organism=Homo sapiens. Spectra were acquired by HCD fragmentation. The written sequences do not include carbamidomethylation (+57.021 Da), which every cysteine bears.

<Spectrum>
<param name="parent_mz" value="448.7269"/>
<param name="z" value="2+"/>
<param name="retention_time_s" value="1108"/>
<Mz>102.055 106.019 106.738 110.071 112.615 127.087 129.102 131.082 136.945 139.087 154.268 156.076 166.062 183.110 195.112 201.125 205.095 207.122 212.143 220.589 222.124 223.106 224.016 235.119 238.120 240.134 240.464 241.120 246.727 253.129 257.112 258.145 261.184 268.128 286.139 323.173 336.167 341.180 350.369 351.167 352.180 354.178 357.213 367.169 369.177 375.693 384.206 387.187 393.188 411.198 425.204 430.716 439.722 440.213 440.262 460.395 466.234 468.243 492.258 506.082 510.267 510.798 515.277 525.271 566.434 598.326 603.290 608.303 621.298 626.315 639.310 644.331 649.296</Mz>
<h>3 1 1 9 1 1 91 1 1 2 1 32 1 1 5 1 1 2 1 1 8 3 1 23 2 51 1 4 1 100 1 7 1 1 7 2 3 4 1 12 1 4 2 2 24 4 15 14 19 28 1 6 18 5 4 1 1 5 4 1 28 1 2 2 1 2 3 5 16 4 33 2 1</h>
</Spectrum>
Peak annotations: 102.06 = a1, 110.07 = imm. H, 156.08 = y1, 235.12 = b4-NH3++, 240.13 = b2-H2O, 241.12 = b2-NH3, 253.13 = y2, 258.15 = b2, 268.13 = internal EVG-H2O, 286.14 = internal EVG, 336.17 = y3-H2O, 354.18 = y3, 357.21 = internal KEV, 369.18 = b3-H2O, 375.69 = y7-NH3++, 384.21 = y7++, 387.19 = b3, 393.19 = y4-H2O, 411.20 = y4, 439.72 = parent-H2O++, 440.21 = parent-NH3++, 468.24 = b4-H2O, 492.26 = y5-H2O, 510.27 = y5, 525.27 = b5-H2O, 621.30 = y6-H2O, 626.32 = b6-H2O, 639.31 = y6, 644.33 = b6
Possible peptides:
1. EKEVGTPH - 90%
Precursor neutral mass: 895.439 Da | Order not shown by the fragments: none